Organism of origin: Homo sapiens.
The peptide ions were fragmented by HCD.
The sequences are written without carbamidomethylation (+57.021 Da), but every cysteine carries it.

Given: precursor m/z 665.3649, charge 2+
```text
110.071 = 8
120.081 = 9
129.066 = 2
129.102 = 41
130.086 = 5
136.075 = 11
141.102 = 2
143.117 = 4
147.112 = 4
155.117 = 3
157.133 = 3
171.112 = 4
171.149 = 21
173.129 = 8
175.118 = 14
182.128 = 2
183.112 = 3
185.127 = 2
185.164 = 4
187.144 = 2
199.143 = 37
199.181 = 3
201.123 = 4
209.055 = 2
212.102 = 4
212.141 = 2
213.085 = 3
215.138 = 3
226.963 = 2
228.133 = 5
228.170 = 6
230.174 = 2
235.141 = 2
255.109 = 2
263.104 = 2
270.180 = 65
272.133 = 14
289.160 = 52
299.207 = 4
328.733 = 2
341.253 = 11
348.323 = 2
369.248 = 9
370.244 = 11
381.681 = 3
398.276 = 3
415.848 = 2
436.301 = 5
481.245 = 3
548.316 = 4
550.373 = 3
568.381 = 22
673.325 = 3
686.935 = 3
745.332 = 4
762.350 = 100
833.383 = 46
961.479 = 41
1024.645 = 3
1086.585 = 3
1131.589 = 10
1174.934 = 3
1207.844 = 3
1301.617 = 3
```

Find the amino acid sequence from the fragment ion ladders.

The precursor ion at m/z 665.3649 carries charge 2+, so its neutral mass is 1328.715 Da.

y ions in order from the C-terminus, measured from water plus a proton (19.018):
y1 175.118: +156.100 = R
y2 289.160: +114.042 = N
y? 762.350: +473.190 = a gap, left open
y? 833.383: +71.033 = A
y? 961.479: +128.096 = K
y? 1131.589: +170.110 = a mass that would fit A + V, or G + L/I
From the final y ion to the full peptide (MH+): 198.13 = maybe V + V

b ladder from the N-terminus, baseline proton = 1.007:
b2 199.143: +198.136 = maybe V + V
b3 270.180: +71.037 = A
b4 369.248: +99.068 = V
b6 568.381: +199.133 = a mass that would fit A + K

The steps fix [gap 198.136]AVKA[gap 473.190]NR, where a mass stands for residues that they leave open.

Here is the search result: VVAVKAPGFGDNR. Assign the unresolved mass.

Gap 198.136 -> VV (198.137)
Gap 473.190 -> PGFGD (473.191)
Total: 1328.720 Da calculated, 1328.715 Da from the precursor.

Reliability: firm, 99%
Assignments:
- y1, 175.118
- y2, 289.160
- y7, 762.350
- y7++, 381.681
- y8, 833.383
- y9, 961.479
- y9++, 481.245
- y11, 1131.589
- b2, 199.143
- b3, 270.180
- b4, 369.248
- b6, 568.381
- y2-NH3, 272.133
- b6-H2O, 550.373
- a2, 171.149
- a4, 341.253
- int VA-CO, 143.117
- int VA, 171.112
- int VK, 228.170
- int AVK, 299.207
- int AVKA, 370.244
- int VAVK, 398.276
- immonium F, 120.081